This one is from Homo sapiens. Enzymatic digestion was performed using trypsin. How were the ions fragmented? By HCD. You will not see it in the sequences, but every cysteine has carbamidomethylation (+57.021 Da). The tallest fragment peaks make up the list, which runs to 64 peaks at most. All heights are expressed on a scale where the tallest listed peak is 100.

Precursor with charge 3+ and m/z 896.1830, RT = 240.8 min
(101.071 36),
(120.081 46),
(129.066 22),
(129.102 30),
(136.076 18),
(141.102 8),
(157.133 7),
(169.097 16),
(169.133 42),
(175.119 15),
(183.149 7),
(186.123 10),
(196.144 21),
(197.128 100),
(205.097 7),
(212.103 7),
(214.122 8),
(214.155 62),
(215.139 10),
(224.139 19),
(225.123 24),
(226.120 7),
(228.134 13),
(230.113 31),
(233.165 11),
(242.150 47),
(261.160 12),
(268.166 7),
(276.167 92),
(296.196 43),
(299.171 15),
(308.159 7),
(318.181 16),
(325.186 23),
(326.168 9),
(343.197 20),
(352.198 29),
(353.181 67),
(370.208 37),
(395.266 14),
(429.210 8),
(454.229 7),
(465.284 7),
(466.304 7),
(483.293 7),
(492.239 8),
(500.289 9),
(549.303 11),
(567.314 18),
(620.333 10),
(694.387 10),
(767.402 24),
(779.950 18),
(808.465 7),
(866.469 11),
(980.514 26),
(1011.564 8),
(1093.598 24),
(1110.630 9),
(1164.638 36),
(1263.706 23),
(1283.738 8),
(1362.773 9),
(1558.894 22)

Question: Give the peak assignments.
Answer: 175.119: y1 | 276.167: y2 | 492.239: y4 | 620.333: y5 | 767.402: y6 | 866.469: y7 | 980.514: y8 | 1093.598: y9 | 1164.638: y10 | 1263.706: y11 | 1362.773: y12 | 1558.894: y14 | 779.950: y14²⁺ | 242.150: b2 | 370.208: b3 | 483.293: b4 | 224.139: b2-H2O | 225.123: b2-NH3 | 352.198: b3-H2O | 353.181: b3-NH3 | 465.284: b4-H2O | 567.314: b5-NH3 | 694.387: b6-H2O | 1011.564: b9-H2O | 1110.630: b10-H2O | 101.071: a1 | 214.155: a2 | 169.133: internal VP-CO | 197.128: internal VP | 205.097: internal FG | 212.103: internal TQ-H2O | 215.139: internal IT | 228.134: internal LN | 230.113: internal TQ | 233.165: internal LF-CO | 261.160: internal LF | 296.196: internal VPV | 299.171: internal ALN | 318.181: internal LFG | 325.186: internal QIT-H2O | 343.197: internal QIT | 395.266: internal VPVV | 466.304: internal PVVVA | 120.081: Imm-F

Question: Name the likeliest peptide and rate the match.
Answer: {"QIQITQLFGVPVVVALNVFKTDTR": 0.99}

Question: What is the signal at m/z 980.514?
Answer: Identity of m/z 980.514: y8 - the last 8 residues (NVFKTDTR), charge 1+.

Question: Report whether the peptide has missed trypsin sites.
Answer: Total missed: 1 (after K20).

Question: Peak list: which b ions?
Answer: b2, b3 and b4.

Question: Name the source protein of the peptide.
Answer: Monofunctional C1-tetrahydrofolate synthase, mitochondrial (MTHFD1L, Q6UB35), residues 784 to 807.